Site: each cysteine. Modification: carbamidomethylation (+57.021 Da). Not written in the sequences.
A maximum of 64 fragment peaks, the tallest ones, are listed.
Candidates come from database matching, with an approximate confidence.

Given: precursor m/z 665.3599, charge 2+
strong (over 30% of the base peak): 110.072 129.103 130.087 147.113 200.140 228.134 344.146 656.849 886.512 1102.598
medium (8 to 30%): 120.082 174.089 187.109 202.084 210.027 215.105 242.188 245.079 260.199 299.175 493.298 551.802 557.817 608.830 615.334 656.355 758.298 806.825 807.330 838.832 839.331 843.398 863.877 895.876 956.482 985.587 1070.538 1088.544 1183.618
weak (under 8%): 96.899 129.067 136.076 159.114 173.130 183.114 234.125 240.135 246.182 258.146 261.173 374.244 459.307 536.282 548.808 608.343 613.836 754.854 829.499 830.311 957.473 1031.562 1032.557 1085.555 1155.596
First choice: NLAEDRSGINLK
Match probability: 98%
Modified residues: none
Elemental formula: C55H96N18O20
Theoretical neutral mass: 1328.7048 Da
Bonds covered: 7 of 11
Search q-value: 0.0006
Source protein: Gephyrin (Gphn, Q8BUV3)
Location: 29-40
Species: Mus musculus
Marked peaks:
| m/z | ion |
|---|---|
| 129.103 | y1-H2O |
| 130.087 | y1-NH3 |
| 147.113 | y1 |
| 200.140 | a2 |
| 228.134 | b2 |
| 240.135 | internal SGI-H2O |
| 242.188 | y2-H2O |
| 245.079 | internal ED |
| 258.146 | internal SGI |
| 260.199 | y2 |
| 299.175 | b3 |
| 374.244 | y3 |
| 551.802 | y10^2 |
| 608.343 | y11^2 |
| 656.355 | parent-H2O^2 |
| 656.849 | parent-NH3^2 |
| 843.398 | b8 |
| 956.482 | b9 |
| 1031.562 | y9 |
| 1032.557 | y9+i |
| 1070.538 | b10 |
| 1085.555 | y10-NH3 |
| 1102.598 | y10 |
| 1183.618 | b11 |

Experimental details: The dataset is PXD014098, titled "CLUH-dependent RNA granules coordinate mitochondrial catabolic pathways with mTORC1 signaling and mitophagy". Derived from Mus musculus. Experimental condition: material: primary hepatocytes; genotype: liver-specific Cluh knockout. Digest: trypsin. Spectra were recorded on Q Exactive using HCD fragmentation.